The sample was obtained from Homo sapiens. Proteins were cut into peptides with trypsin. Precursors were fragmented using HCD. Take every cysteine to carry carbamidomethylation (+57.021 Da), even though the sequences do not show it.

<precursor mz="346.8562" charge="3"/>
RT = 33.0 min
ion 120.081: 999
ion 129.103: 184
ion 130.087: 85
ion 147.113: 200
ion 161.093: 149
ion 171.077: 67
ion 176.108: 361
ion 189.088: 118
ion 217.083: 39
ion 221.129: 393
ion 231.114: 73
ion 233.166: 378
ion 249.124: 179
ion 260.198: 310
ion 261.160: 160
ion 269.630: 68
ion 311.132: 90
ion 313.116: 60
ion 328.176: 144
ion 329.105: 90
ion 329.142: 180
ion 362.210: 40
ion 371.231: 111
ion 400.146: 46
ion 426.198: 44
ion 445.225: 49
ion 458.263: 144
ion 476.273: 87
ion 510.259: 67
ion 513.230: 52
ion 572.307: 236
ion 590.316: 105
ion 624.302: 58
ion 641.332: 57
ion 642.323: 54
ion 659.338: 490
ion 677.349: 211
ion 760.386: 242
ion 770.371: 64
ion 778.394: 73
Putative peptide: IFTSNSEIK
Conf.: high
Could also be: none close
Chemical formula: C46H75N11O16; Error: +7.2 ppm; Cleavages seen: 6 of 8; Protein match: Probable methyltransferase-like protein 25 (METTL25, Q8N6Q8); Organism: Homo sapiens; Neutral mass: 1037.547 Da; Stretches of unproven order: I1-F2, S6-E7
Ion assignments: 120.081: imm(F), 129.103: y(1)-H2O, 130.087: y(1)-NH3, 147.113: y(1), 161.093: int TS-CO, 171.077: int TS-H2O, 189.088: int TS, 217.083: int SE, 221.129: int FT-CO, 231.114: int FT-H2O, 233.166: a(2), 249.124: int FT, 260.198: y(2), 261.160: b(2), 362.210: b(3), 371.231: y(3)-H2O, 458.263: y(4)-H2O, 476.273: y(4), 572.307: y(5)-H2O, 590.316: y(5), 659.338: y(6)-H2O, 677.349: y(6), 760.386: y(7)-H2O, 778.394: y(7)